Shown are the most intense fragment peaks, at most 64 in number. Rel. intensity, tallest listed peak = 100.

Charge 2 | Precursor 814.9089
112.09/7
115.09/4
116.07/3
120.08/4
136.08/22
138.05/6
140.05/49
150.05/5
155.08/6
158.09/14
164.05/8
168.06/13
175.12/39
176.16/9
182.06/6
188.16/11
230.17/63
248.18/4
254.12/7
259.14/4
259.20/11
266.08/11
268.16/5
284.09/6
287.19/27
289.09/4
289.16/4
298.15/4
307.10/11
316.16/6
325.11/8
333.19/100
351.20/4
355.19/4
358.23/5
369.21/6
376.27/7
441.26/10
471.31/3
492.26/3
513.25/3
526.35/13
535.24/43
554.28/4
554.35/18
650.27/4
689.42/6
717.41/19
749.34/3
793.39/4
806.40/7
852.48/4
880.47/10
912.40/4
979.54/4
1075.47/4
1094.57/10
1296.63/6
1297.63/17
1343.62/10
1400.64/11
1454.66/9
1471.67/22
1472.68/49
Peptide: (tmt)-GPGLYYVDSDGTR - 99%
Modified residues: a TMT 6/10/11-plex tag on the N-terminus
Elemental formula: C69[13C]4H110N17[15N]O24
Calculated monoisotopic mass: 1627.8045 Da
Error: -0.8 ppm
Species: Nematostella vectensis
Precursor neutral mass: 1627.803 Da
Annotation: immonium R-NH3 = 112.09; immonium Y = 136.08; internal-PG = 155.08; y1-NH3 = 158.09; y1 = 175.12; whole tag = 230.17; y2-NH3 = 259.14; a1 = 259.20; internal-PGL = 268.16; b1 = 287.19; y3-NH3 = 316.16; y3 = 333.19; b3 = 441.26; a4 = 526.35; y5 = 535.24; b4 = 554.35; y6 = 650.27; a5 = 689.42; b5 = 717.41; y7 = 749.34; precursor-NH3++ = 806.40; a6 = 852.48; b6 = 880.47; y8 = 912.40; b7 = 979.54; y9 = 1075.47; b8 = 1094.57; b10 = 1296.63

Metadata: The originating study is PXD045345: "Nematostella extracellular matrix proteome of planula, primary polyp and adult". The sample is from Nematostella vectensis. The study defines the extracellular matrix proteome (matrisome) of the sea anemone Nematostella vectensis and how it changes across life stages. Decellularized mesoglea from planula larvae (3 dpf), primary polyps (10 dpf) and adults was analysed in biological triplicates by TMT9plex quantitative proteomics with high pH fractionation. Experimental condition: material: decellularized mesoglea (extracellular matrix). Digestion: trypsin. Mass spectrometer used: Q Exactive.